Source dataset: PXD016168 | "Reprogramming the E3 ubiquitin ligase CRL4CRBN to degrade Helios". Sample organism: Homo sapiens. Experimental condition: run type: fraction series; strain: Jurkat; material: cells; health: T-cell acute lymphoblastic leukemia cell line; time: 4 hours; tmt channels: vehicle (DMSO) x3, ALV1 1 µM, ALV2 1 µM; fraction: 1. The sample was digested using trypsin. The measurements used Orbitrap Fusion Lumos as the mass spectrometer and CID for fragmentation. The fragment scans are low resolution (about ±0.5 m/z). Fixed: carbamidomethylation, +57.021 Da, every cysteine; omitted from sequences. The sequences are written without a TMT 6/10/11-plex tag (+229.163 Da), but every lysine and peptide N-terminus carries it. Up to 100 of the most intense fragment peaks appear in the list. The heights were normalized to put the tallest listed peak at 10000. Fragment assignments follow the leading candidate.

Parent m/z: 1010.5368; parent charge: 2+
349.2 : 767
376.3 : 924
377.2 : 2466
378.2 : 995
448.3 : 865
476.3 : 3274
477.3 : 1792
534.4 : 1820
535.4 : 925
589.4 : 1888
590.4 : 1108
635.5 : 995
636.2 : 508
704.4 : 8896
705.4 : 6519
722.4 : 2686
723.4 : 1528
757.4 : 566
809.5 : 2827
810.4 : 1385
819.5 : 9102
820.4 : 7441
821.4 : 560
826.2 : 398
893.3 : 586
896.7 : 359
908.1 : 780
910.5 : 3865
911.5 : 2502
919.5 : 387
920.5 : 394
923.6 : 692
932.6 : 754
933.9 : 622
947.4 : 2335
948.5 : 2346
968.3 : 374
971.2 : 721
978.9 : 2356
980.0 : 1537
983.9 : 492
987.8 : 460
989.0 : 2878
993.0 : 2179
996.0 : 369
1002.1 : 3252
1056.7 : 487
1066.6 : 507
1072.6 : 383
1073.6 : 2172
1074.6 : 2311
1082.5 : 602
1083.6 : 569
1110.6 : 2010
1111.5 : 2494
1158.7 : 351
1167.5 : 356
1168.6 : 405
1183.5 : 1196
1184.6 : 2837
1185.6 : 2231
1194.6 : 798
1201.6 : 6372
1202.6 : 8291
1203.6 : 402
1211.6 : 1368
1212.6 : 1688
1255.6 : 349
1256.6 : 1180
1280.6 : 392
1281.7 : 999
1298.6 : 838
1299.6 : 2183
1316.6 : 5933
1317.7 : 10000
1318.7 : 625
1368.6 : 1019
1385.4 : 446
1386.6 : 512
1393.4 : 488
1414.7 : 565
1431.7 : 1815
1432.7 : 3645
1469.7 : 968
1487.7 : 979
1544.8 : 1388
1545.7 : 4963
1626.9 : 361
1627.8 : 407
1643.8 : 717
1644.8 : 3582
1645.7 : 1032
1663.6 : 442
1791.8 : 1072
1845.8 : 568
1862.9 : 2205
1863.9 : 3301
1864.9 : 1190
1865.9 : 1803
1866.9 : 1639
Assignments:
  376.3 y1
  477.3 y2
  534.4 y3
  635.5 y4
  722.4 y5
  809.5 y6
  910.5 y7
  1073.6 y8
  1201.6 y9
  1316.6 y10
  1431.7 y11
  1544.8 y12
  1643.8 y13
  377.2 b1
  476.3 b2
  589.4 b3
  704.4 b4
  819.5 b5
  947.4 b6
  1110.6 b7
  1211.6 b8
  1298.6 b9
  1644.8 b13
  1184.6 y9-NH3
  1299.6 y10-NH3
  1414.7 y11-NH3
  1194.6 b8-NH3
  1280.6 b9-H2O
  1281.7 b9-NH3
  1368.6 b10-NH3
  1469.7 b11-NH3
  1627.8 b13-NH3
  349.2 a1
  448.3 a2
  919.5 a6
  1082.5 a7
  1183.5 y9-H2O or a8
  723.4 y5 iso1
  810.4 y6 iso1
  911.5 y7 iso1
  1185.6 y9-NH3 iso1
  1645.7 b13 iso1
Call: FVLDDQYTSSTGTK
Confidence: high
Modifications: only the fixed ones
Molecular formula: C84[13C]8H144N18[15N]2O30
Precursor mass error: +1.2 ppm
Bonds covered: 13 of 13
Taxon: Homo sapiens
Measured neutral mass: 2019.059 Da